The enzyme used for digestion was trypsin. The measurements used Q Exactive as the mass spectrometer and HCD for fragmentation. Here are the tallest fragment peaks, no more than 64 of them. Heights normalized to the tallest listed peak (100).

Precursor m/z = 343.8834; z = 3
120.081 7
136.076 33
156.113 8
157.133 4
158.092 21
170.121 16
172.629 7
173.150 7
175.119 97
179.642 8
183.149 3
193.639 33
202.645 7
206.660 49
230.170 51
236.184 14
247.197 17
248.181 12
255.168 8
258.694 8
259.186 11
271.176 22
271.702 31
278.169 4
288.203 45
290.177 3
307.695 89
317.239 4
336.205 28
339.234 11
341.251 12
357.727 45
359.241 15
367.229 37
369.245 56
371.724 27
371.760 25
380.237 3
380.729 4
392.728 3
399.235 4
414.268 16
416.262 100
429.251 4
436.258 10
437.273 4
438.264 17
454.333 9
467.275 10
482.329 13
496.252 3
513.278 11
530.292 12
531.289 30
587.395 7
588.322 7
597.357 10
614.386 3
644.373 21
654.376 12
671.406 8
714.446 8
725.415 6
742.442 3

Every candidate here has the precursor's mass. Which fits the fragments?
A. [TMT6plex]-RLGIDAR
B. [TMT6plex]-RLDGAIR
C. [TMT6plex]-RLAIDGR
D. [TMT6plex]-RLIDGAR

Answer: B ([TMT6plex]-RLDGAIR). Matches (b and y ions) = 4 for A, 13 for B, 4 for C and 4 for D.

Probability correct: 0.99
Assigned peaks:
y(4)	416.262
y(1)	175.119
b(3)++	307.695
cleaved tag	230.170
y(2)	288.203
b(1)++	193.639
y(5)	531.289
b(4)++	336.205
b(5)++	371.724
y(2)-NH3	271.176
y(1)-NH3	158.092
y(6)	644.373
y(3)	359.241
b(2)-NH3	482.329
b(4)-NH3	654.376
y(5)-H2O	513.278
b(3)-NH3	597.357
a(5)	714.446
b(4)	671.406
b(5)-NH3	725.415
y(4)-NH3	399.235
b(5)	742.442
b(3)	614.386